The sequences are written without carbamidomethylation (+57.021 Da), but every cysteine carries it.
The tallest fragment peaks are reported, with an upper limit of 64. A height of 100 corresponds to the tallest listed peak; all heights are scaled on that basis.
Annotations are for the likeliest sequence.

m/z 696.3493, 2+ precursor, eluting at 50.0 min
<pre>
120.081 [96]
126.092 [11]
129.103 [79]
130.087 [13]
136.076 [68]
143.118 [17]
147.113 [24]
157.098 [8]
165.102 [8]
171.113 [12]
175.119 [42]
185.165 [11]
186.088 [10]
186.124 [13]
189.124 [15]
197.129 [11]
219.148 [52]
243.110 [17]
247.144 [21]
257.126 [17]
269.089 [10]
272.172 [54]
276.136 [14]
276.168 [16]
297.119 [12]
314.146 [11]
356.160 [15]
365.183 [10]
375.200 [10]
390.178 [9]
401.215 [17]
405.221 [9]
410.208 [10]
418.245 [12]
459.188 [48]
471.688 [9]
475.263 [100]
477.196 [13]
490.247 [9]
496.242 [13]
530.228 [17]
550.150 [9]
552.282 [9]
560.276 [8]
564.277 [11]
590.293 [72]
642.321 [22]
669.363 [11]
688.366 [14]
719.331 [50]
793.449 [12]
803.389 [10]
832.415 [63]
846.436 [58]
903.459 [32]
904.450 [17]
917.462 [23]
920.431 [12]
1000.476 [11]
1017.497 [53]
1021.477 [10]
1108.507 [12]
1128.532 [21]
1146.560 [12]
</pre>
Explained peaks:
* 475.263 = y5+
* 120.081 = F immonium
* 590.293 = y6+
* 832.415 = y8+
* 1017.497 = y10+
* 219.148 = a2+
* 719.331 = y7+
* 175.119 = y1+
* 903.459 = y9+
* 247.144 = b2+
* 1128.532 = y11-NH3+
* 243.110 = internal QN
* 401.215 = y4-NH3+
* 276.136 = internal FQ
* 418.245 = y4+
* 1000.476 = y10-NH3+
* 564.277 = y11-H2O++
* 314.146 = internal QNA
* 375.200 = b3+
* 186.088 = internal NA
* 390.178 = internal FQN
* 560.276 = b5+
Candidate: VFQNALEN[Deamidated]GGSVR
ID confidence: confident, 99%
Modifications: deamidation on N8 | Share of listed intensity explained: 48% | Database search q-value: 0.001

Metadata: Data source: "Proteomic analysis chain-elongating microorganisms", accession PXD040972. Cell pellets lysed by bead beating in TEAB/NaDOC/B-PER, TCA precipitation, reduction, alkylation, trypsin digestion, HLB SPE; nanoLC C18 (EASY-nLC 1200) with Q Exactive Plus Orbitrap, DDA top 10, label-free quantification. Conditions of this sample: organism: Clostridium kluyveri-dominated enrichment culture; material: cell pellet; medium: mineral medium. The protease used was trypsin. The technique used to fragment the peptides was HCD.